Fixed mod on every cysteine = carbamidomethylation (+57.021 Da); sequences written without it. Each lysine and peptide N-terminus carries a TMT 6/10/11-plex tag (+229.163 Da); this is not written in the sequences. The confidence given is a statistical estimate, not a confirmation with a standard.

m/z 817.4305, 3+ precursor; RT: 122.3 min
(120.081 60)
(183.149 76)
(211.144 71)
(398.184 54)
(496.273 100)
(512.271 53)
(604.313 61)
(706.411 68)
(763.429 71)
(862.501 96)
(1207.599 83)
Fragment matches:
ion	m/z
b2 +HE	496.27
b4 +PI	706.41
b5 +G	763.43
b6 +V	862.50
b9 +CGQ	1207.60
b9^2+	604.31
int PI-CO	183.15
int PI	211.14
int PWN	398.18
Imm-F	120.08
Potential peptides:
1. HEPIGVCGQIIPWNFPLLM: good
Bonds covered: 5 of 18 | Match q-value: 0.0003 | Observed mass: 2449.270 Da | Order taken from the database: H1-E2, P3-I4, C7-Q9, I10-M19

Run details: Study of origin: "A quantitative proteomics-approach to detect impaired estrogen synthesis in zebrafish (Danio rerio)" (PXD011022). Biological source: Danio rerio. Sample details: material: testis; time: 21 days exposure. Digestion: trypsin. The instrument was Q Exactive.